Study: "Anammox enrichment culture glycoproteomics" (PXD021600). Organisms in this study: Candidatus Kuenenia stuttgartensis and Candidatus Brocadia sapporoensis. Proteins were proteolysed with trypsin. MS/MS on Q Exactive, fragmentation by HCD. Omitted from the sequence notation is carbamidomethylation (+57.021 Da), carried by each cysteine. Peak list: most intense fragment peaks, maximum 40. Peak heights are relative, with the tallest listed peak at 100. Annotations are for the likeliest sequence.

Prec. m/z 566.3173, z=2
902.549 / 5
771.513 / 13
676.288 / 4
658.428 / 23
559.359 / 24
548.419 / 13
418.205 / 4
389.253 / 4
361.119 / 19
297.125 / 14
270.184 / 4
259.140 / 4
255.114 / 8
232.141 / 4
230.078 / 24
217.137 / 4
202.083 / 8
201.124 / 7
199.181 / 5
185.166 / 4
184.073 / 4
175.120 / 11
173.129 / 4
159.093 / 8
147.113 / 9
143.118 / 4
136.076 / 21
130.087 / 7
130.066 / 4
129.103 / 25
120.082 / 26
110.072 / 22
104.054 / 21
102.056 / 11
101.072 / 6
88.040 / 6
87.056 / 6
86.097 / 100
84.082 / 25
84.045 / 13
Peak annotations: y3 +ISR[Methyl] (389.25); y5 +GI (559.36); y6 +V (658.43); y7 +L (771.51); y8 +M (902.55); b2 +ND (230.08); b3 +M (361.12); y2-NH3 (259.14); a1 (87.06); a2 (202.08); IS-CO internal (173.13); IS internal (201.12); LVG internal (270.18); immonium L/I (86.10); immonium D (88.04); immonium M (104.05)
Peptide: NDMLVGIISR[Methyl] - weak, 50%; else something unlisted - weak, 50%
Precursor neutral mass: 1130.620 Da